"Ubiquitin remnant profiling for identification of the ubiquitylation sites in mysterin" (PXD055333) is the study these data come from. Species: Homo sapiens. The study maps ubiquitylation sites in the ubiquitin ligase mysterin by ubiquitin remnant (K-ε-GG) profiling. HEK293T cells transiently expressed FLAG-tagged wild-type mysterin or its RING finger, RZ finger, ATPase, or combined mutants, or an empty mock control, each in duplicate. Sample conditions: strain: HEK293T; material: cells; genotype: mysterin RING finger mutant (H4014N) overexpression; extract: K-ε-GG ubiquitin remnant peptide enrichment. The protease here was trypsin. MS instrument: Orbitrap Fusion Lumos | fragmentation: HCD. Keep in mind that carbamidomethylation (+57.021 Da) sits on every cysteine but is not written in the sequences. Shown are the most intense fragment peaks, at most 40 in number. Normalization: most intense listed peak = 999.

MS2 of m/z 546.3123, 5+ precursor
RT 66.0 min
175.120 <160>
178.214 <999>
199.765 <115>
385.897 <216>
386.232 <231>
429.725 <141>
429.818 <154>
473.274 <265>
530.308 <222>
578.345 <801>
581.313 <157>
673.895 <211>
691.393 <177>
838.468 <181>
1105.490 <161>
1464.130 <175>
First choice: APIPQKQEILVEPEPLFGAPK[+114.0429]RR (0.60)
Peak assignments:
ion	m/z
y1	175.120
y7++	473.274
y9++	578.345
y9+++	385.897
y11++	691.393
b12++	673.895
y9+++ isotope	386.232